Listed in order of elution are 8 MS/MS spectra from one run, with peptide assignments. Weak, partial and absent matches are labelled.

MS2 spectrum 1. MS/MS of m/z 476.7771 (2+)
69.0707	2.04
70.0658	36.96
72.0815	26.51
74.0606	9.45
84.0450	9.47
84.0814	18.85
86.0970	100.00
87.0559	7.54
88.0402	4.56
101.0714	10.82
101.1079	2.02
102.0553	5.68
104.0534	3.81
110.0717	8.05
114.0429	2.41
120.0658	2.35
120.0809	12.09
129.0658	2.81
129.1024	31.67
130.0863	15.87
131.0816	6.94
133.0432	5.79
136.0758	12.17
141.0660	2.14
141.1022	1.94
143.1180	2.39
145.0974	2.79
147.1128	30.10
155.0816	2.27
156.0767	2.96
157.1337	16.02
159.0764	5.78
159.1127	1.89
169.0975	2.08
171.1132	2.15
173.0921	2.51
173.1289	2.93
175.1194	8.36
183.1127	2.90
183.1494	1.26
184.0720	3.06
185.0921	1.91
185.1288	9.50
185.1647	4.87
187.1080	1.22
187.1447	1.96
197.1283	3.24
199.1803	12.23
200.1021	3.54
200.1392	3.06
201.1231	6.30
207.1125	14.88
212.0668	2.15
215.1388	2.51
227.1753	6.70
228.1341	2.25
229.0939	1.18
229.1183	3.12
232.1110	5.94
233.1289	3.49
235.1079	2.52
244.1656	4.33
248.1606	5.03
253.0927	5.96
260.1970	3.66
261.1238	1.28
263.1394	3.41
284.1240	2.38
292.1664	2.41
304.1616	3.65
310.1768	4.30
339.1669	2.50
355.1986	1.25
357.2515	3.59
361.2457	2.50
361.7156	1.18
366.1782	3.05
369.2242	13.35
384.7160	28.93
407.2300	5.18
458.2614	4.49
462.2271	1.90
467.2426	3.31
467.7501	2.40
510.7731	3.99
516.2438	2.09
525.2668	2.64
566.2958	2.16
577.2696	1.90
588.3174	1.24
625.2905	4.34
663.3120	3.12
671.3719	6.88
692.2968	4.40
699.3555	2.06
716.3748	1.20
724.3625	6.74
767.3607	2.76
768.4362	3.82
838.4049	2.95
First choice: DHIVEVIK
Estimated confidence: 0.25
Neutral mass: 951.540 Da
Annotated peaks:
- Imm-L/I, 86.0970
- y1-H2O, 129.1024
- y1, 147.1128
- Imm-V, 72.0815
- Imm-K-NH3, 84.0814
- y1-NH3, 130.0863
- Imm-E-H2O, 84.0450
- Imm-H, 110.0717
- b2, 253.0927
- Imm-E, 102.0553
- a1, 88.0402
- y2, 260.1970
- b4^2, 233.1289
- b3, 366.1782
- Imm-K, 101.1079

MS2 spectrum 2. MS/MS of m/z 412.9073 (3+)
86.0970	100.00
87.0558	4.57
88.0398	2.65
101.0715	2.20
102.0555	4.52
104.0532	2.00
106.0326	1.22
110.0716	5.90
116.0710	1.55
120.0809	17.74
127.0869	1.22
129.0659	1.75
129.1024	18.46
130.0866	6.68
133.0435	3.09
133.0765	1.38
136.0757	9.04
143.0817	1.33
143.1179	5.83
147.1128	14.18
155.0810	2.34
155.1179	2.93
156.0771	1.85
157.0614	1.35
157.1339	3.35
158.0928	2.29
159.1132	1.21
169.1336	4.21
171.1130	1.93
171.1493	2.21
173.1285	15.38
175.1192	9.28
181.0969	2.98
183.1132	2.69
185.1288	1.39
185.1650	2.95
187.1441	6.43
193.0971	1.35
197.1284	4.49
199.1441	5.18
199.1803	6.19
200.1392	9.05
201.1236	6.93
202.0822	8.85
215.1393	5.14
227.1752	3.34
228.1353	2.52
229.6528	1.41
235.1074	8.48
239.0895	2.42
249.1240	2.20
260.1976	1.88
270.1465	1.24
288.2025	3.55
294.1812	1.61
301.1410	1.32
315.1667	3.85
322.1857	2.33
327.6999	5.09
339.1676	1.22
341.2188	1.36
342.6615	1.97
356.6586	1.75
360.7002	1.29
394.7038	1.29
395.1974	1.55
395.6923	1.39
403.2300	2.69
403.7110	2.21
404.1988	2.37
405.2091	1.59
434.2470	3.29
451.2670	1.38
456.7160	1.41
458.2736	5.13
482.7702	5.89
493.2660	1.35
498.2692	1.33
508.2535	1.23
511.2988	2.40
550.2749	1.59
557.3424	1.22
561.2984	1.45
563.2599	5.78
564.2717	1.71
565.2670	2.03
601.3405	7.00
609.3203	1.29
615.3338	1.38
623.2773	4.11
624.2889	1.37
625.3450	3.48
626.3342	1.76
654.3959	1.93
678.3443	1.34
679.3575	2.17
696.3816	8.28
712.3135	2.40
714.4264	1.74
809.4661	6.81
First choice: LSNILANGHAVK
Estimated confidence: 0.95
Formula: C54H93N17O16 | Backbone bonds with an ion: 8 of 11 | Neutral mass: 1235.700 Da
Annotated peaks:
- Imm-L/I, 86.0970
- y1-H2O, 129.1024
- a2, 173.1285
- y1, 147.1128
- y7, 696.3816
- b2, 201.1236
- y8, 809.4661
- y1-NH3, 130.0866
- Imm-H, 110.0716
- Imm-N, 87.0558
- b3, 315.1667
- y6, 625.3450
- b2-H2O, 183.1132
- y5, 511.2988
- y7-NH3, 679.3575
- internal NIL, 341.2188
- y3^2, 159.1132

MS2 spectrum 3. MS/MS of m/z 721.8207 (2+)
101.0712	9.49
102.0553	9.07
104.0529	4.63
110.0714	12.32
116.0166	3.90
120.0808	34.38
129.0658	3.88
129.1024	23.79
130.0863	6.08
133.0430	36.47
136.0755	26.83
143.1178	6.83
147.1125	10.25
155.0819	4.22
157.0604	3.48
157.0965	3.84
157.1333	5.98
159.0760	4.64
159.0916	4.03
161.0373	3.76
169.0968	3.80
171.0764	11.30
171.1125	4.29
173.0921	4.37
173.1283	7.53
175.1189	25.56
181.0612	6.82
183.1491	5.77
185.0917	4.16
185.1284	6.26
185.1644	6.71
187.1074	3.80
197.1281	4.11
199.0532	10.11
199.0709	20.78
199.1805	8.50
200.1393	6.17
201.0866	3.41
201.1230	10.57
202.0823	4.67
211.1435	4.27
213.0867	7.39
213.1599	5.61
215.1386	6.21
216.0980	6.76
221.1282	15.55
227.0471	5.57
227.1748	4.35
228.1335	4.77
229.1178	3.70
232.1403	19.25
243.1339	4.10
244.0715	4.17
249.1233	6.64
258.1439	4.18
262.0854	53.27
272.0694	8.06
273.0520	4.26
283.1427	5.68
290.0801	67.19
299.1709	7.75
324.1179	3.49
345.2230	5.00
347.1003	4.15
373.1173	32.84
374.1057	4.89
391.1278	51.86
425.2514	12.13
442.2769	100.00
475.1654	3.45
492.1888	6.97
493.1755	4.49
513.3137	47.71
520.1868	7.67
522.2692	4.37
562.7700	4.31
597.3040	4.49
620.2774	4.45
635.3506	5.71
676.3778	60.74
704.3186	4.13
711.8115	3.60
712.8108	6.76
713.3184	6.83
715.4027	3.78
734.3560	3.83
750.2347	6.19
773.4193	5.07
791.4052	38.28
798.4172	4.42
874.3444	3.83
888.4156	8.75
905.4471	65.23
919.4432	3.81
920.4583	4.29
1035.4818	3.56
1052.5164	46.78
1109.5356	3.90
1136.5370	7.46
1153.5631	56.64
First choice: none found
Neutral mass: 1441.627 Da

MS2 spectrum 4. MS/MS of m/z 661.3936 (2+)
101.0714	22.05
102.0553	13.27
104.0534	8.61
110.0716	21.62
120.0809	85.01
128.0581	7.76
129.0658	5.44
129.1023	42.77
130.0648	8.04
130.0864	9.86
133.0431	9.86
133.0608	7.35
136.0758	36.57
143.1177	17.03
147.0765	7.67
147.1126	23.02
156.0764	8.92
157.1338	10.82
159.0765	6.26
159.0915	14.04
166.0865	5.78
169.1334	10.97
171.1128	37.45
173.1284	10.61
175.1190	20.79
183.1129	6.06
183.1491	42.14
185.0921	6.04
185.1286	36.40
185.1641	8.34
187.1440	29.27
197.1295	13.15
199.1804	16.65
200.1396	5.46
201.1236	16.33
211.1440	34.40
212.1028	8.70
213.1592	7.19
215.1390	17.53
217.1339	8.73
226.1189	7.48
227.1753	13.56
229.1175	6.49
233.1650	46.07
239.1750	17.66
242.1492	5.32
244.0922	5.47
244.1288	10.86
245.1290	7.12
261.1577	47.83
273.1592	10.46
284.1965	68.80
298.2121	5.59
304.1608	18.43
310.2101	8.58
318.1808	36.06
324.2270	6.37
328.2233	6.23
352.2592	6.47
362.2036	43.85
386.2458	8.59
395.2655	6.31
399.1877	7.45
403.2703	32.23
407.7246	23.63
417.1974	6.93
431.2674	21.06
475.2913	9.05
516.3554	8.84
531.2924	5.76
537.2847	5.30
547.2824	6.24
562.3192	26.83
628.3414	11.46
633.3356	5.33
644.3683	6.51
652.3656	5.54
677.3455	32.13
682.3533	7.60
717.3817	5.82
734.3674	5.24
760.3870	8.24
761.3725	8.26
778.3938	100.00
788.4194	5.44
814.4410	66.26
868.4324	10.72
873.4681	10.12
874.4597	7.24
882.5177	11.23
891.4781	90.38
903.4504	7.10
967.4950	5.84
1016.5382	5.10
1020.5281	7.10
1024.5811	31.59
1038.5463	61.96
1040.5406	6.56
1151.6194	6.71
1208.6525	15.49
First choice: LALPIPSGDALVR
Estimated confidence: 0.65
Neutral mass: 1320.773 Da
Annotated peaks:
- y8, 814.4410
- b2, 185.1286
- y10, 1024.5811
- y8^2, 407.7246
- y1, 175.1190
- a2, 157.1338
- b4, 395.2655
- b3, 298.2121

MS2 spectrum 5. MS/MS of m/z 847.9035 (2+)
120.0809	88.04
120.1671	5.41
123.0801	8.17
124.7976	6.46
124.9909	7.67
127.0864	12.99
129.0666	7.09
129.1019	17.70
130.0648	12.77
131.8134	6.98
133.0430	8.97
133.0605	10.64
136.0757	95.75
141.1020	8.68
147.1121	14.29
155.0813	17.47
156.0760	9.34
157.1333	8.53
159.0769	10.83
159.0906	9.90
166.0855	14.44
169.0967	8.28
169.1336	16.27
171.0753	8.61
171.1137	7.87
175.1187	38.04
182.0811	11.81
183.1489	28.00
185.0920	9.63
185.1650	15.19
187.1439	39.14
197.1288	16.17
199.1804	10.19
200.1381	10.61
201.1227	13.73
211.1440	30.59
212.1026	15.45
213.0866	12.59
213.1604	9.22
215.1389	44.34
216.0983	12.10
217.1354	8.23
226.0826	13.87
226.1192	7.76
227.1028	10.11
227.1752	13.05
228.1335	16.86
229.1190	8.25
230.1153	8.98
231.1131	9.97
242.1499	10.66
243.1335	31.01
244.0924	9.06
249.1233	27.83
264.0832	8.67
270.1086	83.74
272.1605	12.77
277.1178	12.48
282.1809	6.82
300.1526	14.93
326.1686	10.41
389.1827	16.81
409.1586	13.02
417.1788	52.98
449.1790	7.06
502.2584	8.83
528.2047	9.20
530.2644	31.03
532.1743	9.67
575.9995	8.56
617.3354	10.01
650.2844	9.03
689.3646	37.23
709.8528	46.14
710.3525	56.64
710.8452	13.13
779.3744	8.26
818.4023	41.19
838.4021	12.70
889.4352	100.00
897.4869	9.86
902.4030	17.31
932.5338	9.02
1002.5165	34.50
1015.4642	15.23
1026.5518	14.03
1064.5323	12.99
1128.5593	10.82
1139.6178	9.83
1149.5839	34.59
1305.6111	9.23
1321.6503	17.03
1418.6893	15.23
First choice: EFPGDFIAEGLDQTR
Estimated confidence: 0.98
Formula: C75H111N19O26 | Backbone bonds with an ion: 8 of 14 | Neutral mass: 1693.792 Da
Annotated peaks:
- y8, 889.4352
- Imm-F, 120.0809
- internal PGD, 270.1086
- y13^2 iso1, 710.3525
- internal FPGD, 417.1788
- y13^2, 709.8528
- y7, 818.4023
- y1, 175.1187
- y6, 689.3646
- y10, 1149.5839
- y9, 1002.5165
- internal PGDFI, 530.2644
- a2, 249.1233
- y12, 1321.6503
- y13, 1418.6893
- internal EGL, 300.1526
- b2, 277.1178
- b5-H2O, 528.2047

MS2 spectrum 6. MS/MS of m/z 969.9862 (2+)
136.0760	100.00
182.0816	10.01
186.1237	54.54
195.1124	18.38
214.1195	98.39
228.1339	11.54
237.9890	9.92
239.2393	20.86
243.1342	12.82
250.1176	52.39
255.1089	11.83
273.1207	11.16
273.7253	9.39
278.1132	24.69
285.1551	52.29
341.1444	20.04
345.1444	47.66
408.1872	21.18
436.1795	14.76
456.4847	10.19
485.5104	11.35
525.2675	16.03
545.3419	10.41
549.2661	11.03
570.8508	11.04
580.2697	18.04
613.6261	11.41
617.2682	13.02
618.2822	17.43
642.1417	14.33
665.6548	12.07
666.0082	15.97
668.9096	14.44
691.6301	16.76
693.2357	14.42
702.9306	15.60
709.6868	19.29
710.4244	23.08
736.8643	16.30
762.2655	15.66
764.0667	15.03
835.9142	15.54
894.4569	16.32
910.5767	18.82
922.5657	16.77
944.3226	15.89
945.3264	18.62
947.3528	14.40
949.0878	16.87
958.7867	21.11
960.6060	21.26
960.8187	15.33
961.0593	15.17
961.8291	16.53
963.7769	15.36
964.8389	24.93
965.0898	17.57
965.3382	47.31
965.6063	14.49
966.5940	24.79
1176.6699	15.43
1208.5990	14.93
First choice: none found
Neutral mass: 1937.958 Da

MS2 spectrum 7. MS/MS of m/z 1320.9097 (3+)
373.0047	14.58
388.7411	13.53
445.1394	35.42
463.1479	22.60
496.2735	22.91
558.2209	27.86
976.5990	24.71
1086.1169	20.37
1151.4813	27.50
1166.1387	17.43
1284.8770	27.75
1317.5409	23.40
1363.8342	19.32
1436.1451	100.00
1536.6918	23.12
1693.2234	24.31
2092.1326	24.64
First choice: no confident match
Neutral mass: 3959.707 Da

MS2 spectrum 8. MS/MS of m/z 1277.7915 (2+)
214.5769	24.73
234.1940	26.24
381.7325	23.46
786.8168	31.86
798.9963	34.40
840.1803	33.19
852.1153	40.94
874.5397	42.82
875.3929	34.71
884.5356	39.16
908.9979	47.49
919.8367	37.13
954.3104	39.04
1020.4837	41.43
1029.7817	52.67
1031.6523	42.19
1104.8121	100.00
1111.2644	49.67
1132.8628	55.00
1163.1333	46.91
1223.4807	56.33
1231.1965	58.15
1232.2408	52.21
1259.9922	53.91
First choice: none found
Neutral mass: 2553.568 Da

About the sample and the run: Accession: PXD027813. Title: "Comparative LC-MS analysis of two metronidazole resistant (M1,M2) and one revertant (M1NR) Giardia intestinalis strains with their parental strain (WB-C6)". The origin of the sample is Giardia lamblia ATCC 50803. Sample conditions: material: trophozoite cells; medium: TYI-S-33; strain: WB-C6; genotype: parental, metronidazole sensitive. The digestion used trypsin. Precursors were fragmented using HCD; instrument: Q Exactive Plus.